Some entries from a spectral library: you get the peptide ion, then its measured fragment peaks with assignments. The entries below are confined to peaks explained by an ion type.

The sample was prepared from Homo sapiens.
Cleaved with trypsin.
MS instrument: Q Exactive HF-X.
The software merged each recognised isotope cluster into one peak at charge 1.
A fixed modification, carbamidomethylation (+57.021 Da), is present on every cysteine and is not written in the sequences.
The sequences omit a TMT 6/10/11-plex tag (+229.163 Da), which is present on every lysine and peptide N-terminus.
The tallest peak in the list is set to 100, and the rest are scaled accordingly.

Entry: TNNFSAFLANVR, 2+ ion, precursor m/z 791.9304
112.087:6.02 R-17 immonium
120.081:58.86 F immonium
158.093:10.11 y1-17
175.120:48.77 y1
230.171:100.00 whole tag
257.162:7.49 y2-17
274.188:9.47 y2
303.224:9.12 a1
331.219:13.48 b1
371.205:6.93 y3-17
445.263:6.05 b2
559.306:12.67 b3
706.375:9.12 b4
775.398:10.46 b5-18
864.445:12.03 b6
1011.514:20.58 b7
Confidence: secure, 99%

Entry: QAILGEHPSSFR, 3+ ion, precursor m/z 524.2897
102.055:11.21 E immonium
110.072:100.00 H immonium
112.087:5.68 R-17 immonium
120.081:12.26 F immonium
158.093:8.75 y1-17
175.120:33.72 y1
230.171:73.73 whole tag
305.162:7.37 y2-17
358.230:19.79 b1
429.267:38.26 b2
496.253:13.51 y4
514.357:10.31 a3
542.352:35.69 b3
593.306:67.72 y5
655.436:12.73 b4
712.458:21.96 b5
841.501:7.75 b6
Confidence: secure, 99%

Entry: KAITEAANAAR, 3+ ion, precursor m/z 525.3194
102.055:5.55 E immonium
112.087:5.85 R-17 immonium
158.093:11.33 y1-17
175.119:42.47 y1
230.171:100.00 whole tag
559.435:14.25 a1
573.311:13.30 y6
587.431:16.81 b1
630.472:20.02 a2
658.467:21.96 b2
771.552:10.16 b3
803.403:5.73 y8
1072.680:32.53 b6
Confidence: secure, 99%

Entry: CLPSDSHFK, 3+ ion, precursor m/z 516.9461
110.072:58.42 H immonium
120.081:8.67 F immonium
230.171:100.00 whole tag
330.706:5.42 y3^2
376.277:36.53 y1
390.202:22.29 b1
475.291:5.90 a2
503.287:24.77 b2
523.346:43.13 y2
747.438:5.77 y4
802.399:8.33 b5
Confidence: secure, 99%

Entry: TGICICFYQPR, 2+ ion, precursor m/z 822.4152
120.081:12.43 F immonium
133.043:8.40 C(cam) immonium
136.076:16.95 Y immonium
175.120:21.96 y1
230.171:100.00 whole tag
255.146:17.16 y2-17
272.173:13.35 y2
331.219:8.85 b1
388.241:10.38 b2
473.330:9.28 a3
501.325:9.61 b3
661.356:19.36 b4
774.440:9.66 b5
1081.541:8.17 b7
Confidence: secure, 99%